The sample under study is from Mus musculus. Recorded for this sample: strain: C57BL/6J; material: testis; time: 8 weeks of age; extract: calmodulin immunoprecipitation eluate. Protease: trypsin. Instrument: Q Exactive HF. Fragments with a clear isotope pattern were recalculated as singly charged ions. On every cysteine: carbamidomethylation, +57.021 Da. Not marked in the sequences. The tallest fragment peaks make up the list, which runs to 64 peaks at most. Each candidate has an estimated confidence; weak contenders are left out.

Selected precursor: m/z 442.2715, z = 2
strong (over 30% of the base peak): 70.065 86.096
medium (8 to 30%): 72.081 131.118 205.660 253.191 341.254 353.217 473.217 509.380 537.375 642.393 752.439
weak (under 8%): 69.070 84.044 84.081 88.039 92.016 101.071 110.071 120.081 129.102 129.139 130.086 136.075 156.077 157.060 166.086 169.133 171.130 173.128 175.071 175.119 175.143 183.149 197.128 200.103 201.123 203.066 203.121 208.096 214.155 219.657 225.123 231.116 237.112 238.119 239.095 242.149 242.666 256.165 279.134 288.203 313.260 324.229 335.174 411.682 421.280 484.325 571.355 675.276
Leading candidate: IQASPVLR (98%)
Mods: none
Chemical formula: C39H70N12O11
Cleavages seen: 5 of 7
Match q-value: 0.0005
Protein's organism: Mus musculus
Residues whose order the peaks leave open: I1-Q2, P5-V6
Fragment matches:
ion	m/z
imm P	70.065
imm V	72.081
imm Q-NH3	84.044
imm L/I	86.096
imm Q	101.071
PV-CO internal	169.133
y1	175.119
PV internal	197.128
QA internal	200.103
a2	214.155
b2-NH3	225.123
b2	242.149
y4²⁺	242.666
y2	288.203
y4	484.325
y5	571.355
y6	642.393
y7-H2O	752.439